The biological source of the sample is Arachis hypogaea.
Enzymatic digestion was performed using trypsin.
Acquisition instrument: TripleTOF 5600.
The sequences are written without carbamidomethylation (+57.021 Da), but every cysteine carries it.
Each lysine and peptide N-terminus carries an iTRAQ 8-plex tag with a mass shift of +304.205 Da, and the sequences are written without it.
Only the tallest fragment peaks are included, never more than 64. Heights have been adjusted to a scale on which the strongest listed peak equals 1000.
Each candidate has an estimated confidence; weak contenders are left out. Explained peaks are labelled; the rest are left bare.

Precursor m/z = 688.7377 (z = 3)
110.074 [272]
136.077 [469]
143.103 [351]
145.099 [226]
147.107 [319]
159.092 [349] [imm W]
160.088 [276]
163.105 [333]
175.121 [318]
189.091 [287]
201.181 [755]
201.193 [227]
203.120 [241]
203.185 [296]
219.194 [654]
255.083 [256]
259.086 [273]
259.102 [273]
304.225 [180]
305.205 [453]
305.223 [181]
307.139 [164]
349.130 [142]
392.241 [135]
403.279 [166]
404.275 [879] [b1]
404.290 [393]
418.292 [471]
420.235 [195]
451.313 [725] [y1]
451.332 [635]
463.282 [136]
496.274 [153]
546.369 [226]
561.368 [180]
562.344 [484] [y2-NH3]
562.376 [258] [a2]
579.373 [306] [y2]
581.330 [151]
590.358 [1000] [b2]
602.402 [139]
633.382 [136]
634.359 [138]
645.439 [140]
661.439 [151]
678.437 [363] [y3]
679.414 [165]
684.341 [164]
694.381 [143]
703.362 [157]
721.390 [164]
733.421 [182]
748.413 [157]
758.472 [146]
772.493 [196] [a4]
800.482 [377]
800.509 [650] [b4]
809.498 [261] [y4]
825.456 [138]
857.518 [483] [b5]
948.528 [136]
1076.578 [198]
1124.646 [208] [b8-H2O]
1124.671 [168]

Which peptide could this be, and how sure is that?
VWPIGPTSLMVQK
Probability: 0.99